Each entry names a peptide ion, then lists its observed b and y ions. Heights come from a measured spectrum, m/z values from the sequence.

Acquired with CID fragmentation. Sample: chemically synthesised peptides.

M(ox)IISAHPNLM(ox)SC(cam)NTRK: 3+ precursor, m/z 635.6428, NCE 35
822.901 = 999 y14²⁺
614.297 = 920 b11²⁺
766.359 = 552 y13²⁺
766.392 = 552 b7
618.795 = 258 y10²⁺
687.324 = 115 y11²⁺
722.843 = 105 y12²⁺
374.211 = 97 b3
261.127 = 67 b2
879.443 = 65 y15²⁺
879.908 = 65 b15²⁺
880.435 = 31 b8
570.268 = 29 y9²⁺
669.339 = 28 b6
765.367 = 24 y6
678.335 = 21 y5
513.247 = 17 y8²⁺
1236.582 = 14 y10
532.280 = 14 b5
518.305 = 12 y4
461.243 = 11 b4
497.263 = 11 b9²⁺
383.187 = 11 y6²⁺
456.705 = 9 y7²⁺
1025.487 = 9 y8
694.312 = 9 b12²⁺
993.519 = 7 b9
440.721 = 7 b8²⁺
912.403 = 6 y7
383.699 = 5 b7²⁺
303.214 = 4 y2
404.262 = 4 y3
1140.554 = 3 b10
751.333 = 3 b13²⁺
335.173 = 2 b6²⁺
1139.530 = 2 y9
1444.678 = 1 y12

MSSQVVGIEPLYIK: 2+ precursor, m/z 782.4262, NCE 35
932.545 = 999 y8
1031.614 = 690 y9
762.440 = 484 y6
633.397 = 291 y5
632.307 = 210 b6
802.413 = 183 b8
533.239 = 152 b5
875.524 = 138 y7
931.455 = 128 b9
1130.682 = 122 y10
1304.656 = 86 b12
1417.740 = 50 b13
689.329 = 48 b7
1141.592 = 46 b11
423.260 = 36 y3
516.310 = 35 y9²⁺
434.170 = 33 b4
673.390 = 26 y12²⁺
260.197 = 23 y2
466.776 = 14 y8²⁺
1258.741 = 13 y11
1345.773 = 11 y12
629.874 = 10 y11²⁺
716.906 = 6 y13²⁺
1432.805 = 4 y13
536.344 = 4 y4
438.265 = 4 y7²⁺
306.112 = 4 b3
1028.508 = 3 b10
219.080 = 1 b2

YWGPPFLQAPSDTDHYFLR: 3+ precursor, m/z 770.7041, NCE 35
980.981 = 999 y17²⁺
952.471 = 220 y16²⁺
350.150 = 122 b2
903.944 = 104 y15²⁺
661.312 = 67 y11²⁺
625.794 = 59 y10²⁺
735.394 = 42 y5
989.488 = 34 b8
725.341 = 25 y12²⁺
748.345 = 25 b6
407.171 = 25 b3
861.429 = 23 b7
781.884 = 21 y13²⁺
938.420 = 17 b16²⁺
1250.580 = 14 y10
1060.525 = 14 b9
855.418 = 14 y14²⁺
577.267 = 12 y9²⁺
598.335 = 12 y4
476.238 = 11 y7²⁺
856.889 = 9 b15²⁺
435.271 = 9 y3
951.468 = 8 y7
1068.497 = 8 b18²⁺
1321.617 = 8 y11
601.277 = 8 b5
1074.021 = 6 y18²⁺
1066.495 = 6 y8
504.224 = 5 b4
1153.527 = 5 y9
368.200 = 3 y5²⁺
1157.578 = 3 b10
288.203 = 3 y2
1244.610 = 2 b11
1359.637 = 1 b12
1712.770 = 1 b15
1806.881 = 1 y15
218.139 = 1 y3²⁺

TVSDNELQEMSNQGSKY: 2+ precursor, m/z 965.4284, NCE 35
783.363 = 999 y7
1043.446 = 853 y9
865.370 = 801 y15²⁺
1171.505 = 650 y10
914.404 = 644 y8
1284.589 = 486 y11
696.331 = 364 y6
1147.494 = 231 b10
454.230 = 225 y4
1476.627 = 175 b13
1016.453 = 174 b9
887.411 = 152 b8
1729.733 = 123 y15
1413.631 = 120 y12
582.288 = 111 y5
1620.681 = 109 b15
1527.674 = 96 y13
759.352 = 89 b7
646.268 = 87 b6
1234.526 = 81 b11
1348.568 = 76 b12
310.176 = 68 y2
1533.649 = 55 b14
874.891 = 51 b16²⁺
397.208 = 47 y3
1642.701 = 43 y14
764.341 = 34 y13²⁺
517.225 = 26 b5
821.854 = 23 y14²⁺
403.182 = 20 b4
707.319 = 7 y12²⁺
522.227 = 7 y9²⁺
288.155 = 7 b3
586.256 = 6 y10²⁺
1748.776 = 1 b16

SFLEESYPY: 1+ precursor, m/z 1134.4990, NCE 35
856.372 = 999 b7
693.309 = 56 b6
606.277 = 50 b5
953.425 = 44 b8
442.197 = 19 y3
477.234 = 19 b4
658.272 = 17 y5
529.229 = 8 y4
787.314 = 6 y6
348.192 = 4 b3
900.399 = 3 y7
1047.467 = 1 y8

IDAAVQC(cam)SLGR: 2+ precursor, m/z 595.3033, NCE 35
720.346 = 999 y6
819.414 = 481 y7
481.248 = 286 y9²⁺
470.261 = 255 b5
890.451 = 197 y8
961.488 = 171 y9
432.257 = 156 y4
371.193 = 142 b4
300.155 = 123 b3
232.140 = 121 y2
958.466 = 110 b9
229.118 = 109 b2
345.224 = 66 y3
758.350 = 60 b7
410.211 = 46 y7²⁺
538.761 = 42 y10²⁺
1076.515 = 41 y10
1015.488 = 40 b10
845.382 = 31 b8
360.677 = 24 y6²⁺
445.729 = 14 y8²⁺
175.119 = 12 y1
592.287 = 8 y5
598.320 = 2 b6

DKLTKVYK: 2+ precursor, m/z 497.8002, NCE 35
440.287 = 999 y7²⁺
751.471 = 812 y6
638.387 = 745 y5
848.488 = 372 b7
586.356 = 274 b5
458.261 = 267 b4
357.213 = 256 b3
244.129 = 244 b2
310.176 = 202 y2
685.424 = 185 b6
537.340 = 164 y4
409.245 = 160 y3
376.239 = 122 y6²⁺
147.113 = 80 y1
343.216 = 63 b6²⁺
269.173 = 24 y4²⁺
879.566 = 23 y7

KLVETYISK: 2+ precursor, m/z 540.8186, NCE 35
839.451 = 999 y7
952.535 = 944 y8
740.383 = 317 y6
847.492 = 231 b7
611.340 = 225 y5
234.145 = 155 y2
934.524 = 127 b8
242.186 = 82 b2
510.292 = 81 y4
476.771 = 67 y8²⁺
341.255 = 62 b3
734.408 = 57 b6
347.229 = 53 y3
470.297 = 49 b4
571.345 = 23 b5
467.766 = 15 b8²⁺
306.174 = 15 y5²⁺
424.250 = 8 b7²⁺
420.229 = 2 y7²⁺
370.695 = 1 y6²⁺
367.708 = 1 b6²⁺
286.176 = 1 b5²⁺

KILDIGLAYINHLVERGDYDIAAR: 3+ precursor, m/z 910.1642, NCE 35
1130.098 = 999 y20²⁺
988.503 = 808 y17²⁺
1244.153 = 790 y22²⁺
952.984 = 614 y16²⁺
953.549 = 614 b17²⁺
1045.045 = 377 y18²⁺
430.277 = 264 y4
871.453 = 260 y15²⁺
708.367 = 220 y6
583.283 = 180 y10²⁺
583.381 = 180 b5
1011.063 = 152 b18²⁺
814.911 = 140 y14²⁺
824.524 = 136 b8
753.487 = 133 b7
470.297 = 124 b4
880.416 = 97 y8
1277.687 = 79 b23²⁺
757.889 = 59 y13²⁺
640.403 = 58 b6
987.587 = 55 b9
1100.671 = 52 b10
689.360 = 49 y12²⁺
518.762 = 47 y9²⁺
1036.517 = 42 y9
355.270 = 35 b3
1214.714 = 30 b11
823.394 = 30 y7
782.466 = 29 b14²⁺
632.818 = 25 y11²⁺
925.038 = 23 b16²⁺
1464.857 = 22 b13
1092.594 = 22 b19²⁺
732.932 = 20 b13²⁺
676.390 = 19 b12²⁺
1165.560 = 16 y10
1351.773 = 15 b12
545.304 = 13 y5
494.297 = 12 b9²⁺
1242.168 = 12 b22²⁺
1563.926 = 11 b14
1692.968 = 10 b15
1264.628 = 10 y11
1206.650 = 7 b21²⁺
412.201 = 7 y7²⁺
1377.712 = 7 y12
317.193 = 5 y3
292.194 = 4 b5²⁺
273.156 = 3 y5²⁺
354.687 = 3 y6²⁺
377.247 = 3 b7²⁺
1741.898 = 1 y15
1514.771 = 1 y13
1975.998 = 1 y17

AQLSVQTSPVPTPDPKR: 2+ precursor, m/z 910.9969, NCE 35
810.447 = 999 y7
400.219 = 851 b4
400.267 = 851 y3
1006.568 = 820 y9
811.449 = 604 y15²⁺
1421.727 = 508 b14
1421.775 = 508 y13
1093.600 = 439 y10
1194.648 = 382 y11
1322.706 = 296 y12
612.346 = 197 y5
1011.547 = 158 b10
754.907 = 131 y14²⁺
1508.807 = 110 y14
815.426 = 90 b8
711.391 = 78 y13²⁺
1209.647 = 70 b12
1306.700 = 70 b13
1646.875 = 54 b16
1621.891 = 50 y15
728.394 = 43 b7
713.394 = 37 y6
499.287 = 35 b5
313.187 = 28 b3
875.478 = 28 y16²⁺
627.346 = 28 b6
661.857 = 22 y12²⁺
515.294 = 15 y4
1108.600 = 12 b11
455.261 = 9 y8²⁺
547.304 = 6 y10²⁺
503.788 = 2 y9²⁺
303.214 = 2 y2